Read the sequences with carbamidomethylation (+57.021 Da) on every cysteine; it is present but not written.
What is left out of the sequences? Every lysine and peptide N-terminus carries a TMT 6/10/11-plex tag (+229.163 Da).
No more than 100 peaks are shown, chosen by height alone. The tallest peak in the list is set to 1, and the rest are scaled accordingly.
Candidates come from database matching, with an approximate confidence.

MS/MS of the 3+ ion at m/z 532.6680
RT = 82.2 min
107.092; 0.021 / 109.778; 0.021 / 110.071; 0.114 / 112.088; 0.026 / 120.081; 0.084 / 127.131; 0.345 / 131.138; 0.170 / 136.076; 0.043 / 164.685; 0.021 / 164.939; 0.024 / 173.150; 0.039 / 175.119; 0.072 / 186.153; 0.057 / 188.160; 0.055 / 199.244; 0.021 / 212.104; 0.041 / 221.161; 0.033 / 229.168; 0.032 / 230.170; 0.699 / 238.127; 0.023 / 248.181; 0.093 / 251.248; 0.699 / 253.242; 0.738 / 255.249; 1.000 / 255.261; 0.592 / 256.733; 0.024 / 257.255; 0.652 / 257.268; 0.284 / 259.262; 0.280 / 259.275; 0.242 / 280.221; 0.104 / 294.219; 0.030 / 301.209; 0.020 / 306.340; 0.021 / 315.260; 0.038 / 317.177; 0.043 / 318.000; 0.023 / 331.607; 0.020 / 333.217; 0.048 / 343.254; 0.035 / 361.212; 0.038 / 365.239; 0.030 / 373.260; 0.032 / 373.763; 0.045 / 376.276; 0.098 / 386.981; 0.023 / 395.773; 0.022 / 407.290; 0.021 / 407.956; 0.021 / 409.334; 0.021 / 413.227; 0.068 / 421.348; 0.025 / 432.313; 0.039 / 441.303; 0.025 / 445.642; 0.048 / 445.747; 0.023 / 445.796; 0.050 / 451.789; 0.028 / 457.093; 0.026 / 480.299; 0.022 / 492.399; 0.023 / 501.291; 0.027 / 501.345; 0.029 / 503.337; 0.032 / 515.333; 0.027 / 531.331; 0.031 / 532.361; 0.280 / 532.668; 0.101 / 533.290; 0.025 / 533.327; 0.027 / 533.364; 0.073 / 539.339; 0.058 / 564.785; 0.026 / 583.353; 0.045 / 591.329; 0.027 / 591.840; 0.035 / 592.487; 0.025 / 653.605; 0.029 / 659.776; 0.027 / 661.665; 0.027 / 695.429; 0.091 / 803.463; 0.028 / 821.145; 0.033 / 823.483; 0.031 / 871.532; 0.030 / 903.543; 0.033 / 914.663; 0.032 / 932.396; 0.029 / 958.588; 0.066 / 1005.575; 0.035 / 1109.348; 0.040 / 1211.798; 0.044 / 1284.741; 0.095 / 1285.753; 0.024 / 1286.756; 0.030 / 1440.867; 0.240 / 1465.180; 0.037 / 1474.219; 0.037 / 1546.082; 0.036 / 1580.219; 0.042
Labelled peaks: 376.276 -> y1 +K | 539.339 -> y2 +Y | 695.429 -> y4 +GV | 823.483 -> y5 +Q | 294.219 -> b1^2+ +K | 958.588 -> b4 +WQG | 532.668 -> p^3+ | 136.076 -> Y immonium | 230.170 -> cleaved tag | 127.131 -> reporter | 131.138 -> reporter
Candidates, best first:
#1 KWQGVYK (high, 90%)
Modified residues: only the fixed ones
Molecular formula: C68[13C]12H125N14[15N]3O16
Theoretical neutral mass: 1594.9804 Da
Error: +1.1 ppm
Intensity explained: 18%
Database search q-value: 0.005
Organism: Cyprinodon variegatus
Precursor neutral mass: 1594.982 Da
Order taken from the database: none

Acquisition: The specimen is from Cyprinodon variegatus. Experimental condition: run type: fraction series; material: liver; sex: male; TMT mix: 5 ethinyl estradiol 100 ng/L pools and 5 solvent control (DMSO) pools; time: 7 days exposure. Digestion of the proteins employed trypsin. Instrument for these spectra: LTQ Orbitrap Elite.